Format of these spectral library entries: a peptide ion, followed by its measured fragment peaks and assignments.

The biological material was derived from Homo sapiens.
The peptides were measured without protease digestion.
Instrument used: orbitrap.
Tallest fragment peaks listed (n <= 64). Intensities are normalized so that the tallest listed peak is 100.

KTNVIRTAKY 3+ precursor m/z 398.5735
84.0440	2	?
84.0817	100	immonium K-NH3
85.0657	3	?
86.0970	9	immonium L/I
91.0548	1	?
101.1081	2	a1+
102.0919	1	?
104.0535	3	?
110.0718	5	?
119.0496	2	?
129.0666	2	?
129.1027	39	?
130.0867	2	?
134.0604	3	?
136.0759	38	immonium Y
147.1132	1	?
165.0549	12	?
180.0657	5	?
182.0817	17	y1+
185.1284	2	?
197.1653	1	?
201.1242	1	?
216.0984	10	?
310.1771	3	y2+
315.1668	3	int. TNV
338.1822	1	?
341.1467	1	?
371.2405	4	int. IRT
383.2318	1	?
387.2151	1	?
427.2296	2	?
457.2893	4	int. RTAK
475.2393	8	?
476.6995	1	?
507.3123	2	?
515.8256	3	?
524.3000	1	y9-H2O++
524.7949	2	y9-NH3++
570.3734	10	?
621.3403	1	y5-NH3+
638.3640	4	y5+
655.3896	1	?
669.4407	6	?
677.3068	3	?
728.4443	2	?
738.4082	2	?
751.4482	10	y6+
756.4354	5	?
773.4544	1	?
783.4856	6	?
784.4776	2	?
795.4911	1	b7-H2O+
801.4979	2	?
850.5122	7	y7+
865.3699	2	?
867.5021	2	b8-NH3+
884.5339	14	b8+
902.5385	7	?
952.3896	2	?
964.5580	4	y8+
1065.6094	8	y9+
1075.5962	2	?
1176.6732	5	?
1193.7103	18	precursor+
Certainty: 99%